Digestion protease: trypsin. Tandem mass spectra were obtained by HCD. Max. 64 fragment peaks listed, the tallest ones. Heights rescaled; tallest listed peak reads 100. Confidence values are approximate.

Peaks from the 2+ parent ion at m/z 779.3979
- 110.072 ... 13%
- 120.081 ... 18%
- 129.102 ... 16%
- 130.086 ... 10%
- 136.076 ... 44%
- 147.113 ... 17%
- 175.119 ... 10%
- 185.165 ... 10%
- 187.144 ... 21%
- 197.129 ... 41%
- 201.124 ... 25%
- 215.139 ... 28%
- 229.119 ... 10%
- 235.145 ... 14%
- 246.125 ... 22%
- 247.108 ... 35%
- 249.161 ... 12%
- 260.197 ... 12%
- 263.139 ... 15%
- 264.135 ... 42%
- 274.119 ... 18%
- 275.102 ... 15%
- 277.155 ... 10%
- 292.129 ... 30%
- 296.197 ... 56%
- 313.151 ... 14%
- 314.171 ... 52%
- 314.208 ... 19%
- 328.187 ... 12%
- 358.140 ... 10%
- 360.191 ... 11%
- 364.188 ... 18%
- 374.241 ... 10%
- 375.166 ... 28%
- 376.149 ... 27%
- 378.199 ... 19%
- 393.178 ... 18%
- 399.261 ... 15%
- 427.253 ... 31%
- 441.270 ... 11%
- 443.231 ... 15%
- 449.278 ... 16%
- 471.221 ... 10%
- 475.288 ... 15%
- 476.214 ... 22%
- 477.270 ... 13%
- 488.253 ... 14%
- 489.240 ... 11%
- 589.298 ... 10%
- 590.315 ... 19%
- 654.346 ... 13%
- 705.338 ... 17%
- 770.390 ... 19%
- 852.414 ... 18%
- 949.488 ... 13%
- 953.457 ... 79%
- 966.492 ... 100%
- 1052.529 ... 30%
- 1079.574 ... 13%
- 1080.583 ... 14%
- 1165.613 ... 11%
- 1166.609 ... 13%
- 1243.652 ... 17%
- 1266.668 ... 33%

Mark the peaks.
y1 +K at 147.11 | y2 +I at 260.20 | y3 +N at 374.24 | y4 +T at 475.29 | y5 +D at 590.32 | y6 +D at 705.34 | y7 +F at 852.41 | y8 +T at 953.46 | y9 +V at 1052.53 | y10 +L at 1165.61 | y11 +T at 1266.67 | b2 +QY at 292.13 | b3 +T at 393.18 | y1-18 at 129.10 | y1-17 at 130.09 | b2-18 at 274.12 | b2-17 at 275.10 | b3-18 at 375.17 | b3-17 at 376.15 | b4-18 at 488.25 | b4-17 at 489.24 | a2 at 264.14 | precursor-18^2 at 770.39 | internal-VT at 201.12 | imm. F at 120.08 | imm. Y at 136.08 | y10 13C at 1166.61

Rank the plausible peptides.
* QYTLVTFDDTNIK (prob. 0.99)
Further peaks fit a co-eluting peptide: ITVYIPSQYISSGK (2+, m/z 778.42): b2 at 215.14 | b3 at 314.21 | y4 at 378.20 | b4 at 477.27 | y6 at 654.35 | y9 at 966.49 | y10 at 1079.57